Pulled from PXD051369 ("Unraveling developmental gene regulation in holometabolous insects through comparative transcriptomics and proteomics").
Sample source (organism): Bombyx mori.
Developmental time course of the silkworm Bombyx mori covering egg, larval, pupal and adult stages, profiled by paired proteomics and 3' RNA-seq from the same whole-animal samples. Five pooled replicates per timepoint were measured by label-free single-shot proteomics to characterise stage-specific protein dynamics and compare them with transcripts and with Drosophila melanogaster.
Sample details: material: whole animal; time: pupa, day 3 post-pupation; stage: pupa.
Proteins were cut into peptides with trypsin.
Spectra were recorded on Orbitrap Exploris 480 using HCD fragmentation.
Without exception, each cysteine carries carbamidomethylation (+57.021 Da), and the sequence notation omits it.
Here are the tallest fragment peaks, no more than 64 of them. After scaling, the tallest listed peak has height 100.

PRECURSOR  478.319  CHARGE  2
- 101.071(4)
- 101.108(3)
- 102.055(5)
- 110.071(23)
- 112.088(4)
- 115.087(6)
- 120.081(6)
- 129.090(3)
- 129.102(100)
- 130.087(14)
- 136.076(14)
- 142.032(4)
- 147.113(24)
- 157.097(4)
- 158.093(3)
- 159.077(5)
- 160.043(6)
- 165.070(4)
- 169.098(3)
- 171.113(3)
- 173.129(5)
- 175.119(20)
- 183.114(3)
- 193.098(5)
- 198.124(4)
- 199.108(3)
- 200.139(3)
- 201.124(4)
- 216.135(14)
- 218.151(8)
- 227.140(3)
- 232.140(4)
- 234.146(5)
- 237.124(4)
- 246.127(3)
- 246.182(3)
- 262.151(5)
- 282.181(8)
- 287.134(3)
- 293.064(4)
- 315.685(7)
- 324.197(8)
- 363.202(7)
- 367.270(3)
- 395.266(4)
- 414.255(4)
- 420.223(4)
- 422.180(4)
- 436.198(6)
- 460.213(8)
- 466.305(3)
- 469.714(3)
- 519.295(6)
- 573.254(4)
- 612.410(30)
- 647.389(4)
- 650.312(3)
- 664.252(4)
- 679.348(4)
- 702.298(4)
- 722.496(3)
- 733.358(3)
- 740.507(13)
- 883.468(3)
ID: SKKPALIAK
Probability: 95%
Mods: none
Explained intensity: 48%
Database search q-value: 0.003
Protein's organism: Bombyx mori
Neutral mass: 954.623 Da
Assigned peaks: immonium K at 101.108; y1-H2O at 129.102; y1-NH3 at 130.087; y1 at 147.113; b2-H2O at 198.124; b2-NH3 at 199.108; y2-H2O at 200.139; y2-NH3 at 201.124; b2 at 216.135; y2 at 218.151; internal PAL at 282.181; internal PALI at 395.266; internal PALIA at 466.305; y6 at 612.410; y7 at 740.507